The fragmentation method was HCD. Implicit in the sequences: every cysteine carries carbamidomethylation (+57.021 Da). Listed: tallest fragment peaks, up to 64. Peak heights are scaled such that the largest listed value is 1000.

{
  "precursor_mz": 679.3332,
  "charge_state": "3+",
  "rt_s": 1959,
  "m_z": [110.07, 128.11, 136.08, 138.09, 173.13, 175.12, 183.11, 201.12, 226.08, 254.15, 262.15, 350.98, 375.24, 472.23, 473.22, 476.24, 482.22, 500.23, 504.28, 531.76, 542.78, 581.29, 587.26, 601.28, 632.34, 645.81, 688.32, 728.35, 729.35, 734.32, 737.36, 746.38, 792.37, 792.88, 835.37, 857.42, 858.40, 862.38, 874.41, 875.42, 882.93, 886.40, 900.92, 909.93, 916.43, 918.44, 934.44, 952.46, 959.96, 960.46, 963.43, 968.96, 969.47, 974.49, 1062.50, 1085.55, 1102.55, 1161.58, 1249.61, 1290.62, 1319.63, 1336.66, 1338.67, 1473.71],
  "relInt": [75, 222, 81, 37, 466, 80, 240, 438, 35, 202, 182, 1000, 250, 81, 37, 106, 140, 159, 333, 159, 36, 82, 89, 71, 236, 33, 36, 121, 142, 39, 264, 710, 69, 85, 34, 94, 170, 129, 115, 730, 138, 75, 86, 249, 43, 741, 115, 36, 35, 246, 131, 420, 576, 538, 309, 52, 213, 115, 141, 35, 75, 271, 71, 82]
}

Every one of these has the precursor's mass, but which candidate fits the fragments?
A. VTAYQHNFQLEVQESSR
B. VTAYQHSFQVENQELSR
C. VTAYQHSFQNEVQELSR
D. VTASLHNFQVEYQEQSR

Candidate B.

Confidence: 0.99
Interpreted peaks:
- 110.07: immonium H
- 136.08: immonium Y
- 173.13: a2
- 175.12: y1
- 183.11: b2-H2O
- 201.12: b2
- 254.15: b3-H2O
- 262.15: y2
- 375.24: y3
- 500.23: int. AYQH
- 504.28: y4
- 531.76: b9^2
- 542.78: y9-H2O^2
- 581.29: b10^2
- 632.34: y5
- 645.81: b11^2
- 728.35: y12-H2O^2
- 729.35: y6-NH3
- 737.36: y12^2
- 746.38: y6
- 792.88: y13-NH3^2
- 857.42: y7-H2O
- 858.40: y7-NH3
- 874.41: y14-NH3^2
- 875.42: y7
- 882.93: y14^2
- 909.93: y15-NH3^2
- 916.43: b8-H2O
- 918.44: y15^2
- 934.44: b8
- 959.96: y16-H2O^2
- 960.46: y16-NH3^2
- 968.96: y16^2
- 969.47: y16^2 M+1
- 974.49: y8
- 1062.50: b9
- 1102.55: y9
- 1161.58: b10
- 1249.61: y10
- 1290.62: b11
- 1319.63: y11-NH3
- 1336.66: y11
- 1473.71: y12